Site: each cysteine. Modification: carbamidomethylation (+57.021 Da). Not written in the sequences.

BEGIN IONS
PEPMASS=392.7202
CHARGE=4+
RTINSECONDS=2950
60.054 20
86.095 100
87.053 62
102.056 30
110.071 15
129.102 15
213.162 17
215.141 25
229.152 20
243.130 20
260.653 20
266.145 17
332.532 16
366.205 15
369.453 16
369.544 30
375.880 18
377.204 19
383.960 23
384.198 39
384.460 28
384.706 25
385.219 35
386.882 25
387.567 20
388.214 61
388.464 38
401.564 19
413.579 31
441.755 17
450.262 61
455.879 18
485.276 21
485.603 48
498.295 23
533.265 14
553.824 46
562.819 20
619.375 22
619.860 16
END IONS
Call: NSELELLHESLKR, fairly confident
Mods: none
Explained intensity: 46%
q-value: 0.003
Source protein: Uncharacterized protein (L484_009331, W9R374)
Protein positions: 795-807
Precursor neutral mass: 1566.852 Da
Stretches of unproven order: S2-E3, H8-E9, S10-R13
Fragment annotation:
- 385.219: y6^2
- 441.755: y7^2
- 498.295: y8^2
- 332.532: y8^3
- 562.819: y9^2
- 619.375: y10^2
- 485.276: y12^3
- 533.265: b9^2
- 553.824: y9-H2O^2
- 87.053: a1
- 388.214: precursor-H2O^4
- 388.464: precursor-NH3^4
- 86.095: imm L/I
- 102.056: imm E
- 110.071: imm H

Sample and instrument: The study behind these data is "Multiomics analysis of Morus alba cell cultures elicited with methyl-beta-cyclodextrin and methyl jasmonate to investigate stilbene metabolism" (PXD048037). Biological source: Morus alba. Sample conditions: material: suspension culture cells; extract: total protein, phenol extraction, tryptic digest. Digestion: trypsin. Setup: 6550 iFunnel Q-TOF LC/MS, CID.